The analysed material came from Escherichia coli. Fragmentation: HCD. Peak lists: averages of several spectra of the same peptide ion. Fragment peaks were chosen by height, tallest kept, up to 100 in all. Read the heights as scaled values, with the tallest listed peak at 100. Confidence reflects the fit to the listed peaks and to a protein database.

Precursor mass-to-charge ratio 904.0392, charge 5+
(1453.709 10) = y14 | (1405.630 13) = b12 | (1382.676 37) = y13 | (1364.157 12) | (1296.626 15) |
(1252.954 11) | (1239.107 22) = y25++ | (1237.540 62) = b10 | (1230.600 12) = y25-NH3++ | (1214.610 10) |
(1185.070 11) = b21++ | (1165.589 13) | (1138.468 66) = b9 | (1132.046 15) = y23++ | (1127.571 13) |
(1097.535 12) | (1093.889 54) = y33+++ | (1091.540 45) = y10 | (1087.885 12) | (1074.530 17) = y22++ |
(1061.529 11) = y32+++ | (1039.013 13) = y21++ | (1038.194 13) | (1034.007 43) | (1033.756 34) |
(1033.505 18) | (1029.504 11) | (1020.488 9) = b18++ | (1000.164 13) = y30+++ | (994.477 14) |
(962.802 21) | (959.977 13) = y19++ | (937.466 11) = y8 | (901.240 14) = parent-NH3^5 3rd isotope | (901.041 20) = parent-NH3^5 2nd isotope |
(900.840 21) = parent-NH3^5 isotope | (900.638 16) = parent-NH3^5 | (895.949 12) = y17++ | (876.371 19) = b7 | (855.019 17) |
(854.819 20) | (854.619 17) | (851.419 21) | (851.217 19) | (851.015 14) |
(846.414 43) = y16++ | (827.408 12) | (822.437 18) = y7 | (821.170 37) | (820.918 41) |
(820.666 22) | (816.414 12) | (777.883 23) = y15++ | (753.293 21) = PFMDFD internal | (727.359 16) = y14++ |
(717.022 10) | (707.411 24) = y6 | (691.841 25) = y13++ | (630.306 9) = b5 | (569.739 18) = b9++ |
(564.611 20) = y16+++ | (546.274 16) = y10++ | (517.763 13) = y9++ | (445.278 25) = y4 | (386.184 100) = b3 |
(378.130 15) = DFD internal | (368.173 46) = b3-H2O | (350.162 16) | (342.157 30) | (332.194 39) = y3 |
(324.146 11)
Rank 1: FTHPFMDFDVPAILGDHVTLDAGTGAVHTAPGHGPDDYVIGQK (secure)
PTMs: none
Formula: C204H299N53O62S
Matched intensity: 65%